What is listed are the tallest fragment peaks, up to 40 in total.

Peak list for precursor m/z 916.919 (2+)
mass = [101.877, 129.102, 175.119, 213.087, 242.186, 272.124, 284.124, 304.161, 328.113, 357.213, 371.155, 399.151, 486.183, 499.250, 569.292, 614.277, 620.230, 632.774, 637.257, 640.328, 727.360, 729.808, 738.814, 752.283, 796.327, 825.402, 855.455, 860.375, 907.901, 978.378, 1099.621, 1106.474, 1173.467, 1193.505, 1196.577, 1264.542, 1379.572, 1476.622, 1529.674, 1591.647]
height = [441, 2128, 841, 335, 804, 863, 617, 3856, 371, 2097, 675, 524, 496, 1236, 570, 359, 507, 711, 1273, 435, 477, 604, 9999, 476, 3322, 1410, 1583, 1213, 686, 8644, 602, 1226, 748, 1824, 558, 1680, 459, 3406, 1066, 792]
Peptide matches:
1) IKDPDASKPEDW[Dioxidation]DER (prob. 0.90)
Cleavages seen: 12 of 14
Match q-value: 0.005
Species: Homo sapiens
Neutral mass: 1831.823 Da
Residues the ladder does not order: P9-E10, W12-D13
Peak assignments: 738.81 (y12(2+)); 978.38 (y7); 304.16 (y2); 1476.62 (y12); 796.33 (y13(2+)); 357.21 (b3); 1193.51 (y9); 1264.54 (y10); 855.46 (b8); 637.26 (y4); 499.25 (internal PDASK); 1106.47 (y8); 860.38 (y14(2+)); 1529.67 (b13); 175.12 (y1); 242.19 (b2); 1591.65 (y13); 632.77 (y10(2+)); 371.16 (internal PDAS); 284.12 (internal PDA); 729.81 (y12-H2O(2+)); 569.29 (b5); 1196.58 (b11); 399.15 (internal DPDA); 620.23 (y4-NH3); 727.36 (b7); 752.28 (y5); 1379.57 (y11); 640.33 (b6); 328.11 (internal DPD); 213.09 (internal DP)

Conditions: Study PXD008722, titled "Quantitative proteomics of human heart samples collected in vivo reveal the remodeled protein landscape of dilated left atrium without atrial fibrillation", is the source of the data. Material from Homo sapiens was analysed. Recorded for this sample: material: right atrium biopsy; clinical group: mitral valve regurgitation; fraction: 7. Protease used: trypsin. Measured on Q Exactive (HCD).